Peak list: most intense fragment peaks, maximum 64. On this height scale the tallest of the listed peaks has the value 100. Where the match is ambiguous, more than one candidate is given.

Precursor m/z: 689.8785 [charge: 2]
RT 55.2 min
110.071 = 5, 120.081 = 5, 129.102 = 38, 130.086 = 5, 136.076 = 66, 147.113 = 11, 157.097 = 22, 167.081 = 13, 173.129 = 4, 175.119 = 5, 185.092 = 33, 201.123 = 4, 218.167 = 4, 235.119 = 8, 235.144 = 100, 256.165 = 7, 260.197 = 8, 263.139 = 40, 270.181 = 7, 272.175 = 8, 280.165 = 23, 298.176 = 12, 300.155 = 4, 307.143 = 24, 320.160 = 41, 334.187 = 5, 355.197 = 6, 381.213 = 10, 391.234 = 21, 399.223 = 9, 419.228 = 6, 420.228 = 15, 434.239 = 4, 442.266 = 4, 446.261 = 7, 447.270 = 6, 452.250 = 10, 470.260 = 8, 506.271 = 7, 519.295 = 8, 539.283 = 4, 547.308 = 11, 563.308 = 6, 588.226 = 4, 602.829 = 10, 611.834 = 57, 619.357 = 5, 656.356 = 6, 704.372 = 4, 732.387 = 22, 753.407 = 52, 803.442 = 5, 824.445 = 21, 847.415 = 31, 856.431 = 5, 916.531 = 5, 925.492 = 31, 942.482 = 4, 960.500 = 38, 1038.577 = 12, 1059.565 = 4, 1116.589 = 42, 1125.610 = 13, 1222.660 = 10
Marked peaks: y_1 = 147.11 | y_2 = 307.14 | y_3 = 420.23 | y_4 = 519.30 | y_5 = 656.36 | y_6 = 753.41 | y_7 = 824.45 | y_8 = 925.49 | y_9 = 1038.58 | y_10 = 1125.61 | y_10++ = 563.31 | y_11 = 1222.66 | y_11++ = 611.83 | b_2 = 157.10 | y_1-NH3 = 130.09 | y_11-H2O++ = 602.83 | a_2 = 129.10 | internal PSL-H2O = 280.17 | internal PSL = 298.18 | internal PHV = 334.19 | internal PSLT = 399.22 | internal PHVI = 447.27 | internal PSLTA = 470.26 | imm H = 110.07
Sequence: GVPSLTAPHVIC[+57.0215]K (prob. 0.99)
Precursor mass error: -1.0 ppm
Share of listed intensity explained: 40%
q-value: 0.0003
Probably mixed in: YVGVIDGQTGEIK, charge 2, m/z 689.86; its peaks: y_2 = 260.20 | b_2 = 263.14 | b_3 = 320.16 | b_4 = 419.23 | y_4 = 446.26 | y_5 = 547.31 | y_7 = 732.39 | y_8 = 847.42 | y_9 = 960.50 | y_10 = 1059.57 | y_11 = 1116.59

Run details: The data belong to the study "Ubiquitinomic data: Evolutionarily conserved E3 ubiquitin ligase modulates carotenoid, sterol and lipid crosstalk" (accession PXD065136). Sample source (organism): Phaffia rhodozyma. Sample details: strain: CBS 6938; material: cells; time: 12 h culture; extract: K-ε-GG ubiquitin remnant peptide enrichment. The digesting enzyme was trypsin. Setup: Q Exactive HF-X, HCD.